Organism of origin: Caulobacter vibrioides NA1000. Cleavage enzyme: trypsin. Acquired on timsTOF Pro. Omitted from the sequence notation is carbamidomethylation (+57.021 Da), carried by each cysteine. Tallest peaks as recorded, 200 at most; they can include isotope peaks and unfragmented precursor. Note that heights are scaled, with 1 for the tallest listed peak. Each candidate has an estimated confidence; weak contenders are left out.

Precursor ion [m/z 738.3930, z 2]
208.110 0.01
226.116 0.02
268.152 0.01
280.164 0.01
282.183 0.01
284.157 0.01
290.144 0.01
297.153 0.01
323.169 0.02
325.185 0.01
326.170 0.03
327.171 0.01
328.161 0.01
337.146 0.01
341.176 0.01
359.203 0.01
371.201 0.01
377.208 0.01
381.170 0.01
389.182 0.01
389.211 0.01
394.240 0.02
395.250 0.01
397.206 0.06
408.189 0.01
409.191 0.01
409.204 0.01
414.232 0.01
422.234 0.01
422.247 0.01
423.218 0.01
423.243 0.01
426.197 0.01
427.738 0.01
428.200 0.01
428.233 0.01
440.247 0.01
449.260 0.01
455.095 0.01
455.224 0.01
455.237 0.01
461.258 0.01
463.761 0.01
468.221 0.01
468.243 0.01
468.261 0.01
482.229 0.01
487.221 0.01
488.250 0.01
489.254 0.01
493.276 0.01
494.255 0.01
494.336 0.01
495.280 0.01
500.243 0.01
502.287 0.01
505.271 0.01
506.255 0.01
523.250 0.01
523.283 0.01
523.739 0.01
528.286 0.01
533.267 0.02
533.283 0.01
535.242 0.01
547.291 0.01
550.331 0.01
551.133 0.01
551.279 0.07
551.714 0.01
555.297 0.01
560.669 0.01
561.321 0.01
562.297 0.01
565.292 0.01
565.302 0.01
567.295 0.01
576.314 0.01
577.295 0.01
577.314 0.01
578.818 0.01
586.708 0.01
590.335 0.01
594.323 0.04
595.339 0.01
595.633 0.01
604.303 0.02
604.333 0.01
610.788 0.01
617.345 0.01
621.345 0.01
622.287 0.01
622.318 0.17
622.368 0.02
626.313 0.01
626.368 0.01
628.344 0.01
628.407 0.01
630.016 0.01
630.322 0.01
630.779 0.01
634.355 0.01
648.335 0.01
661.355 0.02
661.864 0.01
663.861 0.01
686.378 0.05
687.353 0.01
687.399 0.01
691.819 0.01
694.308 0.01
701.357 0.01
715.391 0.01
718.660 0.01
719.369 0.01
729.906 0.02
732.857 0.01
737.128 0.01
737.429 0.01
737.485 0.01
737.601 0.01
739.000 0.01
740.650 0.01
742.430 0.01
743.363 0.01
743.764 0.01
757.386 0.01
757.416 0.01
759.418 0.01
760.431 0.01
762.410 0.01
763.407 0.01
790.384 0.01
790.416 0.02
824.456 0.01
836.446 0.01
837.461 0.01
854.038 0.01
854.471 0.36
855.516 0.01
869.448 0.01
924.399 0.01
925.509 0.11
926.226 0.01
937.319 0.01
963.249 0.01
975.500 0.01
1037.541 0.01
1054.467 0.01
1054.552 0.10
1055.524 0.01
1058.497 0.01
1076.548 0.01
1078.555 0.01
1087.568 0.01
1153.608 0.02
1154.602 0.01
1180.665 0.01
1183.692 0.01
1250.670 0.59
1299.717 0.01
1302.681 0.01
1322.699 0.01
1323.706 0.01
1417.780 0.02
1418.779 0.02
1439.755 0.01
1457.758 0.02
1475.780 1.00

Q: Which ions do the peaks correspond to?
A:
- 290.144: y2
- 389.211: y3
- 502.287: y4
- 686.378: y6
- 757.416: y7
- 854.471: y8
- 427.738: y8^2+
- 925.509: y9
- 1054.552: y10
- 1153.608: y11
- 1250.670: y12
- 661.355: y13^2+
- 226.116: b3
- 323.169: b4
- 422.234: b5
- 551.279: b6
- 622.318: b7
- 719.369: b8
- 790.416: b9
- 1087.568: b12
- 371.201: y3-18
- 836.446: y8-18
- 208.110: b3-18
- 533.267: b6-18
- 604.303: b7-18
- 701.357: b8-18
- 869.448: b10-18
- 394.240: a5
- 523.283: a6
- 594.323: a7
- 762.410: a9
- 1475.780: precursor
- 326.170: PVE internal
- 397.206: APVE internal
- 494.255: PAPVE internal
- 565.292: PAPVEA internal
- 763.407: a9 isotope
- 1154.602: y11 isotope

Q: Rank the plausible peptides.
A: GPAPVEAPAPSIVDR - high, 99%

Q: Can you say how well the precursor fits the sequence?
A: Taking 738.3963 as the calculated m/z, the error equals -4.4 ppm.